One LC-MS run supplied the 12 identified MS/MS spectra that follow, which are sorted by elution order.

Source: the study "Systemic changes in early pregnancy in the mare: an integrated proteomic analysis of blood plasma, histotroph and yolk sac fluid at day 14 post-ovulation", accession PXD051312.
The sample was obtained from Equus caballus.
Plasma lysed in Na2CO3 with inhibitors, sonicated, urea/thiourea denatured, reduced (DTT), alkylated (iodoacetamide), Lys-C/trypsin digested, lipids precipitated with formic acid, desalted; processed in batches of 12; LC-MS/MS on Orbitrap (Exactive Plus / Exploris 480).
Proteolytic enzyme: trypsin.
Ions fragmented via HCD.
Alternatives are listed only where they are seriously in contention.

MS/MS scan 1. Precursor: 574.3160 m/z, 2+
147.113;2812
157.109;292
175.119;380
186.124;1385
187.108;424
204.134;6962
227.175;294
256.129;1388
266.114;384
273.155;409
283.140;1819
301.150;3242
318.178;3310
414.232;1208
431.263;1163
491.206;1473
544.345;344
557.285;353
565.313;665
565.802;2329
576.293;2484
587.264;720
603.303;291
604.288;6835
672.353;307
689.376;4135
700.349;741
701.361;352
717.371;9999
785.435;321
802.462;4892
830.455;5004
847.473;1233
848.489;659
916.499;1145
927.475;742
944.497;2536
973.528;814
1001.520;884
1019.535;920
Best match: RC(cam)SSILLNGK (confident, 99%)
Assigned peaks: 147.113 (y1) | 204.134 (y2) | 318.178 (y3) | 431.263 (y4) | 544.345 (y5) | 491.206 (b4) | 604.288 (b5) | 717.371 (b6) | 830.455 (b7) | 944.497 (b8) | 1001.520 (b9) | 186.124 (y2-18) | 187.108 (y2-17) | 301.150 (y3-17) | 414.232 (y4-17) | 587.264 (b5-17) | 700.349 (b6-17) | 927.475 (b8-17) | 576.293 (a5) | 689.376 (a6) | 802.462 (a7) | 916.499 (a8) | 973.528 (a9) | 565.313 (precursor-18^2) | 565.802 (precursor-17^2) | 227.175 (int(IL))

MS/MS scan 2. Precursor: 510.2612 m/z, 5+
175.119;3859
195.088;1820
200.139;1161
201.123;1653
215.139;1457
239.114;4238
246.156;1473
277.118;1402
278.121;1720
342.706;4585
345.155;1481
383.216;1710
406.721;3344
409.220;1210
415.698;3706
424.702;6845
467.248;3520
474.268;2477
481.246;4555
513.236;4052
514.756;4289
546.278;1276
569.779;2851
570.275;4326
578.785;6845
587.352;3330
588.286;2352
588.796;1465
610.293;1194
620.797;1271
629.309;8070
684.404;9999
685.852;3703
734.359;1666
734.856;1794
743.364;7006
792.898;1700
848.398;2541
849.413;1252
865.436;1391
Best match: THGIHTSNIVDLTQTDRC(cam)LHAR picked at isotope +2 (confident, 99%)
Assigned peaks: 175.119 (y1) | 246.156 (y2) | 383.216 (y3) | 406.721 (y6^2) | 514.756 (y8^2) | 578.785 (y9^2) | 629.309 (y10^2) | 685.852 (y11^2) | 743.364 (y12^2) | 792.898 (y13^2) | 239.114 (b2) | 409.220 (b4) | 546.278 (b5) | 734.359 (b7) | 848.398 (b8) | 424.702 (b8^2) | 481.246 (b9^2) | 569.779 (y9-18^2) | 570.275 (y9-17^2) | 620.797 (y10-17^2) | 734.856 (y12-17^2) | 278.121 (b3-18) | 415.698 (b8-18^2) | 195.088 (int(HG)) | 215.139 (int(LT))

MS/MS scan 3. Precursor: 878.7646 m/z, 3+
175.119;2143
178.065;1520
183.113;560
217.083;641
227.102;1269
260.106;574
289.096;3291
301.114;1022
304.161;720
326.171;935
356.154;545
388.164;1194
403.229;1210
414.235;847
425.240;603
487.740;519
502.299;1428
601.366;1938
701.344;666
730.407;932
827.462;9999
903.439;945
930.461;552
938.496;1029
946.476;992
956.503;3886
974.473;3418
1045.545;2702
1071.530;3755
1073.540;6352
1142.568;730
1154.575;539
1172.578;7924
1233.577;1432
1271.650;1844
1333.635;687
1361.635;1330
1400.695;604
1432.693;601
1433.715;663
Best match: ADNMIRTTAVC(cam)QVTDEPEVVVER picked at isotope +2 (confident, 99%)
Assigned peaks: 175.119 (y1) | 304.161 (y2) | 403.229 (y3) | 502.299 (y4) | 601.366 (y5) | 730.407 (y6) | 827.462 (y7) | 414.235 (y7^2) | 956.503 (y8) | 1071.530 (y9) | 1172.578 (y10) | 1271.650 (y11) | 301.114 (b3) | 701.344 (b6) | 903.439 (b8) | 974.473 (b9) | 487.740 (b9^2) | 1073.540 (b10) | 1233.577 (b11) | 1361.635 (b12) | 938.496 (y8-18) | 1154.575 (y10-18) | 946.476 (a9) | 1045.545 (a10) | 1333.635 (a12) | 217.083 (int(TD)) | 227.102 (int(EP)) | 260.106 (int(VC(cam))) | 289.096 (int(C(cam)Q)) | 326.171 (int(PEV)) | 388.164 (int(VC(cam)Q)) | 425.240 (int(PEVV))

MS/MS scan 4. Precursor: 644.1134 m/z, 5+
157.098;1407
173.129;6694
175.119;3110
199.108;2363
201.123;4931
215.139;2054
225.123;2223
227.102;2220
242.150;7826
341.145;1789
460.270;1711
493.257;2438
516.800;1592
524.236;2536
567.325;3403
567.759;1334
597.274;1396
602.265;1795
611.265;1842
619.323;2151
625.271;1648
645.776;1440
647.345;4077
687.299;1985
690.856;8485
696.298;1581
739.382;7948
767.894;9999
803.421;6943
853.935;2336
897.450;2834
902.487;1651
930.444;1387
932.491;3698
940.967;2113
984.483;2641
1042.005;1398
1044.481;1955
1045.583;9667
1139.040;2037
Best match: LSPENFHIGHDSSSTAGPSC(cam)TILQEAFRR picked at isotope +2 (confident, 98%)
Assigned peaks: 175.119 (y1) | 516.800 (y8^2) | 567.325 (y9^2) | 647.345 (y10^2) | 690.856 (y11^2) | 739.382 (y12^2) | 493.257 (y12^3) | 767.894 (y13^2) | 853.935 (y15^2) | 897.450 (y16^2) | 940.967 (y17^2) | 984.483 (y18^2) | 1042.005 (y19^2) | 1139.040 (y21^2) | 201.123 (b2) | 902.487 (y7-17) | 524.236 (b5-17) | 173.129 (a2) | 199.108 (int(PE-28)) | 215.139 (int(TI)) | 227.102 (int(PE)) | 242.150 (int(LQ)) | 341.145 (int(PEN)) | 625.271 (int(PENFH))

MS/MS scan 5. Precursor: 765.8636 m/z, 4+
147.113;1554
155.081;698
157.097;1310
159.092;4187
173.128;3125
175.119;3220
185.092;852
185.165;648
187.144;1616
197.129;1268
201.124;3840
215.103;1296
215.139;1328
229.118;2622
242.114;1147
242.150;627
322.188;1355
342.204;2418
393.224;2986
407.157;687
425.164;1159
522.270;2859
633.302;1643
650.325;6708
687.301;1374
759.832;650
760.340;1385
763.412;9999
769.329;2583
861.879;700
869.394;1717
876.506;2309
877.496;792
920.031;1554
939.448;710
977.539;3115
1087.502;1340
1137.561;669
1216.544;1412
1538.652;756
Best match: LSPENFHIGHDSSSTAGPSC(cam)TILQEAFR picked at isotope +2 (fairly confident, 90%)
Assigned peaks: 175.119 (y1) | 322.188 (y2) | 393.224 (y3) | 522.270 (y4) | 650.325 (y5) | 763.412 (y6) | 876.506 (y7) | 977.539 (y8) | 1137.561 (y9) | 201.124 (b2) | 869.394 (b17^2) | 633.302 (y5-17) | 173.128 (a2) | 155.081 (int(GP)) | 157.097 (int(SP-28)) | 185.092 (int(SP)) | 187.144 (int(TI-28)) | 197.129 (int(TI-18)) | 215.139 (int(TI)) | 242.114 (int(GPS)) | 242.150 (int(LQ))

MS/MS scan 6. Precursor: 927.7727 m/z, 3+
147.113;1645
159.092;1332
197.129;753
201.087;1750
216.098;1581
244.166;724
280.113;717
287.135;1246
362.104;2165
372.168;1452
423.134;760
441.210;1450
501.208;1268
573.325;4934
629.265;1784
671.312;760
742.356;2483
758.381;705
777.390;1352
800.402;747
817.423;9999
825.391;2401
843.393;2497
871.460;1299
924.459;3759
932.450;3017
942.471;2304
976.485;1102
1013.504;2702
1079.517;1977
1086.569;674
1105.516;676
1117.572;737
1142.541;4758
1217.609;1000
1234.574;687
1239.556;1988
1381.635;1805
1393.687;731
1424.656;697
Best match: AYHEQLTVAEITNAC(cam)FDPTNQMVK picked at isotope +1 (confident, 98%)
Assigned peaks: 147.113 (y1) | 817.423 (y7) | 932.450 (y8) | 1079.517 (y9) | 1239.556 (y10) | 1424.656 (y12) | 372.168 (b3) | 501.208 (b4) | 629.265 (b5) | 742.356 (b6) | 843.393 (b7) | 942.471 (b8) | 1013.504 (b9) | 1142.541 (b10) | 800.402 (y7-17) | 825.391 (b7-18) | 924.459 (b8-18) | 201.087 (int(AE)) | 216.098 (int(TN)) | 287.135 (int(TNA)) | 423.134 (int(C(cam)FD)) | 441.210 (int(PTNQ))

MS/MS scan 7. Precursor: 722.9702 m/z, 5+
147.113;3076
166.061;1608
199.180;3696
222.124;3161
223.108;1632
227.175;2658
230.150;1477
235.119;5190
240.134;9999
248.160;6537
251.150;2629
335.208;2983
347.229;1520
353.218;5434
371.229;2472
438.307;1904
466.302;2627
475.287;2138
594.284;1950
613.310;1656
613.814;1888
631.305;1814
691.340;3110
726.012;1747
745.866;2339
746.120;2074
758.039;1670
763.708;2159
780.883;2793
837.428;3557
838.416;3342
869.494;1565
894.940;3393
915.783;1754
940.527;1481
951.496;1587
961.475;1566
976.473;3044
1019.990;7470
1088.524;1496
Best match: EKLIFPHVELDLHSYDLGIENRDATNDQVTK picked at isotope +1 (confident, 99%)
Assigned peaks: 147.113 (y1) | 248.160 (y2) | 347.229 (y3) | 475.287 (y4) | 631.305 (y11^2) | 780.883 (y14^2) | 837.428 (y15^2) | 894.940 (y16^2) | 976.473 (y17^2) | 1019.990 (y18^2) | 1088.524 (y19^2) | 726.012 (y19^3) | 763.708 (y20^3) | 915.783 (y24^3) | 961.475 (y25^3) | 371.229 (b3) | 240.134 (b2-18) | 353.218 (b3-18) | 466.302 (b4-18) | 230.150 (a2) | 199.180 (int(LI-28)) | 227.175 (int(LI)) | 235.119 (int(PH)) | 251.150 (int(LH)) | 691.340 (int(PHVELD))

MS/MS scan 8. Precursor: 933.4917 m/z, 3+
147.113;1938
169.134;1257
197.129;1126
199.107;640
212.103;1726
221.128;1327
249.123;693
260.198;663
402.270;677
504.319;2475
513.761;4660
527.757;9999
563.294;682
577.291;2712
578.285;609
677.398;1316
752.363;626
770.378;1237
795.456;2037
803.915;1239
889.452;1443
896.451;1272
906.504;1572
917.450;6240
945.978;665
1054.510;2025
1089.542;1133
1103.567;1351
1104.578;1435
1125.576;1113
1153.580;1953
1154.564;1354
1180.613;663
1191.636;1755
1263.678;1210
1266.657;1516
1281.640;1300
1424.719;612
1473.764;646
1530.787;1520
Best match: DNERVVGFHVLGPNAGEVTQGFAAALK picked at isotope +2 (confident, 99%)
Assigned peaks: 147.113 (y1) | 260.198 (y2) | 402.270 (y4) | 677.398 (y7) | 906.504 (y9) | 1191.636 (y12) | 1473.764 (y15) | 1530.787 (y16) | 770.378 (b7) | 917.450 (b8) | 1054.510 (b9) | 527.757 (b9^2) | 1153.580 (b10) | 577.291 (b10^2) | 1266.657 (b11) | 896.451 (b17^2) | 945.978 (b18^2) | 752.363 (b7-18) | 889.452 (a8) | 1125.576 (a10) | 212.103 (int(PN))

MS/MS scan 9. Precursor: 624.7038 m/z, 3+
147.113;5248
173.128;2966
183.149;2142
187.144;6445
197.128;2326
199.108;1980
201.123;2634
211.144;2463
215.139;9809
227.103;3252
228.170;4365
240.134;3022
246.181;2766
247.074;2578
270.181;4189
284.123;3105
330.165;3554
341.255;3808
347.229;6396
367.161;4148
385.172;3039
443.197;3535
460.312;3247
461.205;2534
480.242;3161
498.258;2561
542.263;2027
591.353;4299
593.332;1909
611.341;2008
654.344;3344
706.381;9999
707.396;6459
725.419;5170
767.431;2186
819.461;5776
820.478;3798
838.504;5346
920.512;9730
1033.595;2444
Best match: VKIPEGTILTLDMLTVK picked at isotope +1 (confident, 99%)
Assigned peaks: 147.113 (y1) | 246.181 (y2) | 347.229 (y3) | 460.312 (y4) | 591.353 (y5) | 706.381 (y6) | 819.461 (y7) | 920.512 (y8) | 1033.595 (y9) | 228.170 (b2) | 341.255 (b3) | 725.419 (b7) | 838.504 (b8) | 211.144 (b2-17) | 173.128 (int(TV-28)) | 187.144 (int(TI-28)) | 197.128 (int(TI-18)) | 199.108 (int(PE-28)) | 201.123 (int(TV)) | 215.139 (int(TI)) | 227.103 (int(PE)) | 247.074 (int(DM)) | 284.123 (int(PEG)) | 330.165 (int(TLD)) | 385.172 (int(PEGT)) | 461.205 (int(TLDM)) | 498.258 (int(PEGTI)) | 611.341 (int(PEGTIL))

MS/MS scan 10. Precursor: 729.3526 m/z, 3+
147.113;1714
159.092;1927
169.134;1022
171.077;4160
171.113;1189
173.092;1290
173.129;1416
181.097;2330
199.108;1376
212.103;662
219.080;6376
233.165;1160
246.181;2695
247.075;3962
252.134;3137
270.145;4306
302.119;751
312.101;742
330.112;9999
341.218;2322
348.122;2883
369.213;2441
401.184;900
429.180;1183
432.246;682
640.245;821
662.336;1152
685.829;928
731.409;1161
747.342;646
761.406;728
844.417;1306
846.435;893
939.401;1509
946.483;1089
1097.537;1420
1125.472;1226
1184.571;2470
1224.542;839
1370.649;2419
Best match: DMTVPTAVWSGGHDWLADVK picked at isotope +1 (confident, 99%)
Assigned peaks: 147.113 (y1) | 246.181 (y2) | 432.246 (y4) | 731.409 (y6) | 846.435 (y7) | 1097.537 (y10) | 1184.571 (y11) | 1370.649 (y12) | 685.829 (y12^2) | 247.075 (b2) | 348.122 (b3) | 330.112 (b3-18) | 429.180 (b4-18) | 219.080 (a2) | 171.113 (int(AV)) | 173.092 (int(TA)) | 181.097 (int(PT-18)) | 199.108 (int(PT)) | 252.134 (int(PTA-18)) | 270.145 (int(PTA)) | 369.213 (int(VPTA)) | 159.092 (imm(W))

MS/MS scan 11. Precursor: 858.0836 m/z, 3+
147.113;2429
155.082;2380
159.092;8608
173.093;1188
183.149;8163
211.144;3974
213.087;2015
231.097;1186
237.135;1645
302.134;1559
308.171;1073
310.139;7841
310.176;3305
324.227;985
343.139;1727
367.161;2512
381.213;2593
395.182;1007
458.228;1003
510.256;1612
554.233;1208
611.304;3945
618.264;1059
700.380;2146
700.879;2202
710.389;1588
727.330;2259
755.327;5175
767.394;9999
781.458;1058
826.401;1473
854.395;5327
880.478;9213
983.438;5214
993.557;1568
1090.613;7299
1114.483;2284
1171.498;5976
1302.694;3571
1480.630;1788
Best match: SSWWAHVEMGPPDPILGVTEAYK picked at isotope +2 (confident, 99%)
Assigned peaks: 147.113 (y1) | 310.176 (y2) | 381.213 (y3) | 510.256 (y4) | 611.304 (y5) | 767.394 (y7) | 880.478 (y8) | 993.557 (y9) | 1090.613 (y10) | 1302.694 (y12) | 700.380 (y13^2) | 618.264 (b5) | 755.327 (b6) | 854.395 (b7) | 983.438 (b8) | 1114.483 (b9) | 1171.498 (b10) | 1480.630 (b13) | 343.139 (b3-18) | 727.330 (a6) | 826.401 (a7) | 155.082 (int(GP)) | 183.149 (int(PI-28)) | 211.144 (int(PI)) | 213.087 (int(PD)) | 231.097 (int(TE)) | 237.135 (int(HV)) | 302.134 (int(TEA)) | 308.171 (int(AHV)) | 310.139 (int(PPD)) | 324.227 (int(PIL)) | 367.161 (int(GPPD)) | 395.182 (int(WAH)) | 159.092 (imm(W)) | 700.879 (y13^2 13C)

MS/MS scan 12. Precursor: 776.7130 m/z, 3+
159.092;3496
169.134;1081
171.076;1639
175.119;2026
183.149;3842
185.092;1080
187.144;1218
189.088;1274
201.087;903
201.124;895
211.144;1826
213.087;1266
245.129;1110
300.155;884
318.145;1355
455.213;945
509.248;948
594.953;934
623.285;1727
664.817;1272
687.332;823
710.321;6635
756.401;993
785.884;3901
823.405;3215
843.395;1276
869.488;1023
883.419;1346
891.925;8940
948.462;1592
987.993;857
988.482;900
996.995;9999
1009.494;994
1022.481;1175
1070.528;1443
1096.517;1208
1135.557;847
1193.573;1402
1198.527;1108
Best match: STFPLPDLELPSWLSNGNYR plus a sodium ion in place of a proton (+21.982 Da), site not determined (fairly confident, 90%)
Assigned peaks: 175.119 (y1) | 509.248 (y4) | 623.285 (y5) | 710.321 (y6) | 823.405 (y7) | 1009.494 (y8) | 1096.517 (y9) | 1193.573 (y10) | 785.884 (y13^2) | 843.395 (y14^2) | 891.925 (y15^2) | 948.462 (y16^2) | 996.995 (y17^2) | 1070.528 (y18^2) | 189.088 (b2) | 1022.481 (b9) | 1135.557 (b10) | 883.419 (y15-17^2) | 987.993 (y17-18^2) | 988.482 (y17-17^2) | 171.076 (b2-18) | 318.145 (b3-18) | 183.149 (int(PL-28)) | 185.092 (int(PS)) | 201.124 (int(LS)) | 211.144 (int(PL)) | 213.087 (int(PD)) | 245.129 (int(FP)) | 687.332 (int(PLPDLE(na))) | 159.092 (imm(W))